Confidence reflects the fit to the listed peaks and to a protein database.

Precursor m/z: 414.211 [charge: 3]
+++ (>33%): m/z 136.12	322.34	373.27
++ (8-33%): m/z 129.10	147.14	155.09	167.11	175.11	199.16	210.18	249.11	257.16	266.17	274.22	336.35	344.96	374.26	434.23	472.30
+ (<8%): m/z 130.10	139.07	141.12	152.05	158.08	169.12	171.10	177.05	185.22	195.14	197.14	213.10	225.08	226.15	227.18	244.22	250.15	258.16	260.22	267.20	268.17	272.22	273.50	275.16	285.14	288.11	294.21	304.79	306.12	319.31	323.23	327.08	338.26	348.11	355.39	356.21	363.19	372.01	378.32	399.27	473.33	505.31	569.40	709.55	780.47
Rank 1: HQPAAS[+79.9663]PVVVR - 0.99
Mods: phosphorylation on S6; Formula: C51H86N17O17P; Monoisotopic mass: 1239.6125 Da; Explained intensity: 36%; Source protein: Myelin-associated oligodendrocyte basic protein (Mobp, Q9D2P8); Species: Mus musculus; Precursor neutral mass: 1239.611 Da; Residues whose order the peaks leave open: H1-Q2
Peak labels: 158.08 -> y1-NH3, 175.11 -> y1, 249.11 -> b2-NH3, 257.16 -> y2-NH3, 266.17 -> b2, 274.22 -> y2, 336.35 -> b7-H3PO4++, 356.21 -> y3-NH3, 363.19 -> b3, 373.27 -> y3, 374.26 -> y3 iso1, 434.23 -> b4, 472.30 -> y4, 473.33 -> y4 iso1, 505.31 -> b5, 569.40 -> y5, 780.47 -> y8-H3PO4

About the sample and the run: Taxon: Mus musculus. The measurements were made on Orbitrap Fusion Lumos. Fragments were measured at unit resolution, so match them within 0.5 m/z.